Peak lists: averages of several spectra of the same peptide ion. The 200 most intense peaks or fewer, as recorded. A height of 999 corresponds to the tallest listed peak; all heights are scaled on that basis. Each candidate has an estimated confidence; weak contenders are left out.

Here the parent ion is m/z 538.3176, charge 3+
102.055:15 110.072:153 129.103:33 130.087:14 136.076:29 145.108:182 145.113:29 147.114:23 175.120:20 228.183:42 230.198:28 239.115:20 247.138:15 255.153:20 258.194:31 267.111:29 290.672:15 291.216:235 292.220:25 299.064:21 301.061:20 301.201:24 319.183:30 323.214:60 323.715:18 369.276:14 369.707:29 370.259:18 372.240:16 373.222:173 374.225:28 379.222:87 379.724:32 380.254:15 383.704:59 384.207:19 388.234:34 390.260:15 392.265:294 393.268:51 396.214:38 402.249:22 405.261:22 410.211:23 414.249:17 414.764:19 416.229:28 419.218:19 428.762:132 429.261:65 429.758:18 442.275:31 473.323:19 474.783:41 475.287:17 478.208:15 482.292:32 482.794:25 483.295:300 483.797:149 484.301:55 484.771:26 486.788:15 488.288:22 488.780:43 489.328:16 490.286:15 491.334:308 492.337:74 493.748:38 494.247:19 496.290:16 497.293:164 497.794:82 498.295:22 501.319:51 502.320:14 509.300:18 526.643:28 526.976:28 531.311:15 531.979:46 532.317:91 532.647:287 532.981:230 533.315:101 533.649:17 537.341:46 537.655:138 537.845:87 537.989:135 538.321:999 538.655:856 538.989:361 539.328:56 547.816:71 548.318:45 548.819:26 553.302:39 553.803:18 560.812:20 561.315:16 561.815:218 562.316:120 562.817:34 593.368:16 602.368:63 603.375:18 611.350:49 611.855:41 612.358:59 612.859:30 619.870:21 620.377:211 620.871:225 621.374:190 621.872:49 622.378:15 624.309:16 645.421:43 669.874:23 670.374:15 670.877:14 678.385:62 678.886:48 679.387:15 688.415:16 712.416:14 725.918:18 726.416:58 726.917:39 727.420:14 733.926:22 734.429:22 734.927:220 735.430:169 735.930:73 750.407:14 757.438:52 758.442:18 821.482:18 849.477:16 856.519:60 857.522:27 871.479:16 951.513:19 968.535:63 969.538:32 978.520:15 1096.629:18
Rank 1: (+144.10)-IDK(+144.10)PNHEVTK(+144.10) (confident, 99%)
Order not fixed by the main ion series: none
Labelled peaks: 102.055 imm. E, 110.072 imm. H, 145.108 tag ion, 230.198 a1, 239.115 internal-HE-CO, 258.194 b1, 267.111 internal-HE, 291.216 y1, 292.220 y1 M+1, 323.214 b3++, 323.715 b3++ M+1, 370.259 internal-K(+144.10)P, 373.222 b2, 374.225 b2 M+1, 379.222 y5++, 379.724 y5++ M+1, 388.234 internal-DK(+144.10), 392.265 y2, 393.268 y2 M+1, 414.249 y8+++, 428.762 b5++, 429.261 b5++ M+1, 429.758 b5++ M+2, 473.323 y3-H2O, 478.208 internal-PNHE, 484.301 internal-K(+144.10)PN, 484.771 y7++, 488.288 b6-H2O++, 488.780 b6-NH3++, 491.334 y3, 492.337 y3 M+1, 497.293 b6++, 497.794 b6++ M+1, 498.295 b6++ M+2, 532.317 precursor-H2O+++, 532.647 precursor-NH3+++, 532.981 precursor-NH3+++ M+1, 533.315 precursor-NH3+++ M+2, 533.649 precursor-NH3+++ M+3, 538.321 precursor+++, 538.655 precursor+++ M+1, 538.989 precursor+++ M+2, 539.328 precursor+++ M+3, 553.302 b7-NH3++, 553.803 b7-NH3++ M+1, 561.815 b7++, 562.316 b7++ M+1, 562.817 b7++ M+2, 602.368 y4-H2O, 603.375 y4-H2O M+1, 611.350 b8++, 611.855 b8++ M+1, 612.358 y8-NH3++, 612.859 y8-NH3++ M+1, 620.377 y4, 620.871 y8++, 621.374 y8++ M+1, 621.872 y8++ M+2, 622.378 y8++ M+3, 645.421 b3, 669.874 y9-NH3++, 670.374 y9-NH3++ M+1, 670.877 y9-NH3++ M+2, 678.385 y9++, 678.886 y9++ M+1, 679.387 y9++ M+2, 757.438 y5, 758.442 y5 M+1, 856.519 b5, 857.522 b5 M+1, 871.479 y6, 951.513 y7-NH3, 968.535 y7, 969.538 y7 M+1

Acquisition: Sample: Plasmodium falciparum. How were the ions fragmented? By HCD.